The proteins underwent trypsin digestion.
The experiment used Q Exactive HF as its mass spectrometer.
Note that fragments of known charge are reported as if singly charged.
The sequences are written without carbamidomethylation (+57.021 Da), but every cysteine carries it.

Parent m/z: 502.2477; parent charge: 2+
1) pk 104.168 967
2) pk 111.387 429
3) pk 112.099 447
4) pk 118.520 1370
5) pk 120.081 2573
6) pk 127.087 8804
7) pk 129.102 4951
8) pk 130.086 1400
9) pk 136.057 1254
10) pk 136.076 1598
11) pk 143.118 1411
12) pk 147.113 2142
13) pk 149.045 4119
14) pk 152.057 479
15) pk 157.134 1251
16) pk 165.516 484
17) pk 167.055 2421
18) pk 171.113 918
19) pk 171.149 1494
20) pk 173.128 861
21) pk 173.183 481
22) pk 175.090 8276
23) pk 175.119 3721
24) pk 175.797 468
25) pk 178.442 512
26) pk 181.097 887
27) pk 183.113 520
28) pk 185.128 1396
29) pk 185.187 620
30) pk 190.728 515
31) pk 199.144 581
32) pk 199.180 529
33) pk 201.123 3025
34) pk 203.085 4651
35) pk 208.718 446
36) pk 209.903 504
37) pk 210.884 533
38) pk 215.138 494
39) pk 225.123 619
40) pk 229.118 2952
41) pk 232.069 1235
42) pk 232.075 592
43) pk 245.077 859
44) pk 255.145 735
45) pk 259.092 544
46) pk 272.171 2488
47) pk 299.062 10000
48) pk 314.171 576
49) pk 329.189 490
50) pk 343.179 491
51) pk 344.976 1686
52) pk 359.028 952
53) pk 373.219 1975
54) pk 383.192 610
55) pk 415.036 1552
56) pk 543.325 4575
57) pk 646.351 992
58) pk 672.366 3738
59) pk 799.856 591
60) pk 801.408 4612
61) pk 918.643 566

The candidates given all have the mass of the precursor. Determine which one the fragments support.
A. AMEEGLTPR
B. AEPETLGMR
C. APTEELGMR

Final answer: A, AMEEGLTPR.

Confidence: secure
Peak labels: 175.090 a2; 175.119 y1; 203.085 b2; 255.145 y2-NH3; 272.171 y2; 373.219 y3; 543.325 y5; 672.366 y6; 801.408 y7